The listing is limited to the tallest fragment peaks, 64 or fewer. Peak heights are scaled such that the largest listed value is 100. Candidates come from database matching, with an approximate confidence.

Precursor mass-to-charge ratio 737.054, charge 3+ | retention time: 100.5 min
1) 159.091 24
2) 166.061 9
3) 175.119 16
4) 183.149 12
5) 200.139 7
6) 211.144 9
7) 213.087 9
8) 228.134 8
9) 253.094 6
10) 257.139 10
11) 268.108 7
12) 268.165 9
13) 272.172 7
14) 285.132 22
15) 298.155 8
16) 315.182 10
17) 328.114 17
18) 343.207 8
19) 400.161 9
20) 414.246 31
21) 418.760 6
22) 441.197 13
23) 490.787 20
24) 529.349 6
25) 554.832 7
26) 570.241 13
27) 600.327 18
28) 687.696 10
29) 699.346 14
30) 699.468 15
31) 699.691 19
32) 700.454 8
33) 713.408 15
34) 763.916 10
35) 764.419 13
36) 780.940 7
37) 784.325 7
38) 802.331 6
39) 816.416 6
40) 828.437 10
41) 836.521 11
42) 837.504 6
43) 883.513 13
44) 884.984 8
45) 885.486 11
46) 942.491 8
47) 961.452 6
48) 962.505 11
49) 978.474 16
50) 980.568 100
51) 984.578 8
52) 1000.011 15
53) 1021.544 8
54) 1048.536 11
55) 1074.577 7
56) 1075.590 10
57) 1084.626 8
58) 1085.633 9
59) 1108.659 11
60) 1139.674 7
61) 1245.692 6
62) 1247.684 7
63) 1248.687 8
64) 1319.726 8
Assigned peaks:
175.119,y1 +R
414.246,y4 +PAA
600.327,y5 +W
713.408,y6 +L
883.513,y8 +GL
980.568,y9 +P
490.787,y9^2
1108.659,y10 +K
554.832,y10^2
763.916,y13^2 +TMW
828.437,y14^2 +E
884.984,y15^2 +L
942.491,y16^2 +D
1000.011,y17^2 +D
1048.536,y18^2 +P
211.144,b2 +LP
441.197,b4 +DD
183.149,a2
213.087,PD internal
268.165,PGL internal
315.182,WK internal
328.114,PDD internal
570.241,PDDLE internal
159.091,imm. W
764.419,y13^2 isotope
885.486,y15^2 isotope
Putative peptide: LPDDLETMWKPGLLWPAAR (confidence 99%)
Calculated monoisotopic mass: 2208.1401 Da
Explained intensity: 56%
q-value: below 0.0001
Protein's organism: Paracoccus denitrificans
Precursor neutral mass: 2208.140 Da
Residues whose order the peaks leave open: T7-W9, G12-L13, P16-A18
Likely interfering peptide: FHDTFGALAYTFHGIAIGLR/3 at m/z 736.38, with b2 285.132, b3 400.161, y5 529.349, y10 1084.626, y11 1247.684

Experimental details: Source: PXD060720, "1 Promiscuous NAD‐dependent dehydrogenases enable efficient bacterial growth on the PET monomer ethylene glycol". Organism of origin: Paracoccus denitrificans SD1. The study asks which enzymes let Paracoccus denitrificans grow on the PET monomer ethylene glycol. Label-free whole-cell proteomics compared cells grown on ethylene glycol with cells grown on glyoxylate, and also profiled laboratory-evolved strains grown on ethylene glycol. Experimental condition: material: cells. Protein digestion was performed with trypsin. Measured on Orbitrap Exploris 480 (HCD).